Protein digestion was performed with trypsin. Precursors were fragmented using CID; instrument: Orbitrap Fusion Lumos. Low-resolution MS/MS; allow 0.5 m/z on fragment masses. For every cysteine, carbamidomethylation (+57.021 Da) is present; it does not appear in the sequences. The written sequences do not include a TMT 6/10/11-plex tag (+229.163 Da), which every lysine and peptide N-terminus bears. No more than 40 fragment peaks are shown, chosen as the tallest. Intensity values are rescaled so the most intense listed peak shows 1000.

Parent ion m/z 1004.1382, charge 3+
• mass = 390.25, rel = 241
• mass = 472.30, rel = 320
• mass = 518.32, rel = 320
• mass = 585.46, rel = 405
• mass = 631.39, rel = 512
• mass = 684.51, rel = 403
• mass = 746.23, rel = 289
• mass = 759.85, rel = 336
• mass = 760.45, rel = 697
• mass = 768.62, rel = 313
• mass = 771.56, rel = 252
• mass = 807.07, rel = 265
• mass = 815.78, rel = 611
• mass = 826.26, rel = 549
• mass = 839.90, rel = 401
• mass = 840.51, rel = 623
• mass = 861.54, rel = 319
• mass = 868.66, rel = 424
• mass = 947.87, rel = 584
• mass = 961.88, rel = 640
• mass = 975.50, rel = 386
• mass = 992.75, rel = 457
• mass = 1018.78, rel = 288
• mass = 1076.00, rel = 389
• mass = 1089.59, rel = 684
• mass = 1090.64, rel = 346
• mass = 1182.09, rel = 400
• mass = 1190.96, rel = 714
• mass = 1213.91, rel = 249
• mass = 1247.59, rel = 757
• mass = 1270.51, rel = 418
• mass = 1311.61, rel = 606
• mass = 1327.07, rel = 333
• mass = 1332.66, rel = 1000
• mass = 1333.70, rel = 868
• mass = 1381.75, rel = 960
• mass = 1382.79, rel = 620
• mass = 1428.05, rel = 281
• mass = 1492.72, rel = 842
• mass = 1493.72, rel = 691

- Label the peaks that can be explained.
  y4 at 390.25, y5 +Q at 518.32, y6 +I at 631.39, y7 +E at 760.45, y8 +T at 861.54, y9 +N at 975.50, y10 +N at 1089.59, y12 +GW at 1332.66, y13 +C at 1492.72, y14++ +H at 815.78, y21++ at 1213.91, y22++ +I at 1270.51, y23++ +I at 1327.07, b2 +EI at 472.30, b3 +I at 585.46, b4 +V at 684.51, b5 +S at 771.56, b10 at 1381.75, b11++ +H at 759.85, b12++ +C at 839.90, b13++ +G at 868.66, b14++ +W at 961.88, b15++ +N at 1018.78, b18++ +NTE at 1190.96, y14-NH3++ at 807.07, y10 isotope at 1090.64, y12 isotope at 1333.70, b10 isotope at 1382.79, y13 isotope at 1493.72

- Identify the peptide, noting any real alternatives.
  * EIIVSSFSCEHCGWNNTEIQSAGR, high

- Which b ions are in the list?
  b2, b3, b4, b5, b10, b11, b12, b13, b14, b15 and b18.

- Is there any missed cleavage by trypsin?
  No site was missed.

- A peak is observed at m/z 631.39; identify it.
  The peak at m/z 631.39 is the ion y6, which here means the last 6 residues (IQSAGR), charge 1+.

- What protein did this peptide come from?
  Zinc finger protein ZPR1 (ZPR1, O75312), residues 72 to 95.